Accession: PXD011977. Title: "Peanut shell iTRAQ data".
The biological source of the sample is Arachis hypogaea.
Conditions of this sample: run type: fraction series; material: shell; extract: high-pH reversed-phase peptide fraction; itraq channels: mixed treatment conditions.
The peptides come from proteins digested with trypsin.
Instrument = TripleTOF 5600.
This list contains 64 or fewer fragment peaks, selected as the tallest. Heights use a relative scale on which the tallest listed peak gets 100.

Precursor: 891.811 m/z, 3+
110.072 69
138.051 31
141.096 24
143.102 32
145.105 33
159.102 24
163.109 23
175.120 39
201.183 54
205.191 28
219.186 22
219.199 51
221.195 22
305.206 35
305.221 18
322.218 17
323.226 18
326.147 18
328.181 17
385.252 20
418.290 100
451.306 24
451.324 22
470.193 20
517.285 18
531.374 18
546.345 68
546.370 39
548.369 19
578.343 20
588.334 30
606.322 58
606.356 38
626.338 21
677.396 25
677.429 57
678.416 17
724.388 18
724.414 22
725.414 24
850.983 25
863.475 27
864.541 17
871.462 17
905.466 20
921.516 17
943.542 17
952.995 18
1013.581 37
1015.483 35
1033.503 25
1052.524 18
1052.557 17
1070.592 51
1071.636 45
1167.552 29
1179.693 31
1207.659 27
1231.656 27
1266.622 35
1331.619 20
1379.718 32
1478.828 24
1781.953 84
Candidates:
1. (itraq8)-ETAPQNSVVIVDM(ox)NMPNQPLR (40%)
2. (itraq8)-ETAPQNSVVIVDMNM(ox)PNQPLR (20%)
Too few site-determining ions to place the modification firmly.
Peak identities (top candidate):
175.12  y1
385.25  y3
724.41  y6
1052.52  y9-64
1167.55  y10-64
1266.62  y11-64
1379.72  y12-64
517.29  b2-18
588.33  b3-18
1015.48  b7-17
578.34  a3